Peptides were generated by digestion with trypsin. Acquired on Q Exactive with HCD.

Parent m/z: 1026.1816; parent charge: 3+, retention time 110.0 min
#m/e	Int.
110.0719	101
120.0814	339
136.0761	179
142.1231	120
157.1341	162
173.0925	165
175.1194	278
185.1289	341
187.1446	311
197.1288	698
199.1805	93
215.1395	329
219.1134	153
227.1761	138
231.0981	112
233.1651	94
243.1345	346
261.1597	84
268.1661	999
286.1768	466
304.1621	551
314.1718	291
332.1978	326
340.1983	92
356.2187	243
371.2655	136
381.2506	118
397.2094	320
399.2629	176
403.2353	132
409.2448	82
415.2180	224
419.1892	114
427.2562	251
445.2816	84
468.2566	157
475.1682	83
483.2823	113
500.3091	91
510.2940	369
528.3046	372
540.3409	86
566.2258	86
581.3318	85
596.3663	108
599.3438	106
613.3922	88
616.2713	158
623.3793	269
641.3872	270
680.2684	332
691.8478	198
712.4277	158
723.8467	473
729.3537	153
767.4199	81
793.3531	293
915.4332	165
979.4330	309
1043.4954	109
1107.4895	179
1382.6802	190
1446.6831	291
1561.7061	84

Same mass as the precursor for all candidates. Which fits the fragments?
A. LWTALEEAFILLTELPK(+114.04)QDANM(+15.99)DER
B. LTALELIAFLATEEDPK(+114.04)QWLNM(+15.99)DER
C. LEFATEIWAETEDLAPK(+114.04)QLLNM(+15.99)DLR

Answer: B
How many b and y ions match? 7 for A, 16 for B and 3 for C.

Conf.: very strong
Marked peaks: 175.1194 is y1 | 304.1621 is y2 | 419.1892 is y3 | 566.2258 is y4 | 680.2684 is y5 | 793.3531 is y6 | 979.4330 is y7 | 1107.4895 is y8 | 1446.6831 is y10 | 723.8467 is y10^2 | 1561.7061 is y11 | 215.1395 is b2 | 286.1768 is b3 | 399.2629 is b4 | 528.3046 is b5 | 641.3872 is b6 | 616.2713 is y5-64 | 729.3537 is y6-64 | 915.4332 is y7-64 | 1043.4954 is y8-64 | 1382.6802 is y10-64 | 691.8478 is y10-64^2 | 197.1288 is b2-18 | 268.1661 is b3-18 | 381.2506 is b4-18 | 510.2940 is b5-18 | 623.3793 is b6-18 | 187.1446 is a2 | 371.2655 is a4 | 500.3091 is a5 | 613.3922 is a6 | 157.1341 is internal AL-28 | 173.0925 is internal TA | 185.1289 is internal AL | 199.1805 is internal LI-28 | 219.1134 is internal AF | 227.1761 is internal LI | 231.0981 is internal TE | 233.1651 is internal FL-28 | 243.1345 is internal LE | 261.1597 is internal FL | 314.1718 is internal ALE | 332.1978 is internal IAF | 340.1983 is internal PK(+114.04) | 356.2187 is internal LEL | 403.2353 is internal AFLA | 415.2180 is internal TALE | 427.2562 is internal ALEL | 445.2816 is internal LIAF | 468.2566 is internal PK(+114.04)Q | 475.1682 is internal TEED | 767.4199 is internal PK(+114.04)QWL | 120.0814 is immonium F